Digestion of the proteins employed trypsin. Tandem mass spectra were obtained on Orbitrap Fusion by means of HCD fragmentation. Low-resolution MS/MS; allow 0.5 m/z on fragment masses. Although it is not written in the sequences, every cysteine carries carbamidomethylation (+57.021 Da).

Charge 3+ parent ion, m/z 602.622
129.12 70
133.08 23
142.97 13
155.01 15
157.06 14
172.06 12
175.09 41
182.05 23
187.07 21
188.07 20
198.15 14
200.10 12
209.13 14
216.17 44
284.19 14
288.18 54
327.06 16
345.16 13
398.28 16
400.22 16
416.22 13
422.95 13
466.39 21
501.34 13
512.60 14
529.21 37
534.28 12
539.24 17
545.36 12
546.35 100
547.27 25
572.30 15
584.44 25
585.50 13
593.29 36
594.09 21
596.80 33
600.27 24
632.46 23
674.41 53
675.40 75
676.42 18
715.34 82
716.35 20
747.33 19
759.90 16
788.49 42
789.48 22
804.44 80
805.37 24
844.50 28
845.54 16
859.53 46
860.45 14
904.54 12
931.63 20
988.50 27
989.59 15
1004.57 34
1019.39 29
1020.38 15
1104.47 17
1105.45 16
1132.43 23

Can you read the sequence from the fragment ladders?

The precursor m/z of 602.622 at charge 3+ translates to a neutral mass of 1804.844 Da.

y ladder (C-terminus first), start = water + proton (19.018):
y1 175.09: +156.07 = R
y2 288.18: +113.09 = L/I
y ion 674.41: +386.23 = residues not identified by this step
y ion 844.50: +170.09 = perhaps A + V, or G + L/I (order unknown)
y ion 931.63: +87.13 = S
Delta mass, final y ion to intact peptide (MH+): 874.22 = residues not identified by this step

b series from the N-terminal end, starting value H+ (1.007):
b ion 400.22: +399.21 = residues not identified by this step
b ion 529.21: +128.99 = E
b ion 600.27: +71.06 = A
b ion 715.34: +115.07 = D
b ion 1019.39: +304.05 = residues not identified by this step
b ion 1132.43: +113.04 = L/I

Between the cleavages of b 715.34 and y 931.63, by the precursor mass: 159.89 = C(+57.02)
Between the cleavages of b 1019.39 and y 844.50, by the precursor mass: 57.03 = G

Partial sequence: (399.21 Da)EADCSGL(386.23 Da)LR. Read L as L or I.

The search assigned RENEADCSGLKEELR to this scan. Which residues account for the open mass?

- REN: calculated 399.187, observed 399.21
- KEE: calculated 386.180, observed 386.23
The peptide's calculated mass is 1804.837 Da.

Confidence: 99%
Fragment matches: y(4) or y(9)(2+) = 546.35; b(6) = 715.34; a(1) = 129.12; y(2) = 288.18; y(5) = 674.41; y(1) = 175.09; b(4) = 529.21; precursor-H2O(3+) = 596.80; b(9) = 1019.39; y(7) = 844.50; b(5) = 600.27; b(10) = 1132.43; y(8)(2+) = 466.39; b(6) 13C = 716.35; y(8) = 931.63; b(3) = 400.22; b(13)(2+) = 759.90; y(7) 13C = 845.54; b(9) 13C = 1020.38; a(5) = 572.30; y(1)-H2O = 157.06; y(3)(2+) = 209.13; y(7)(2+) = 422.95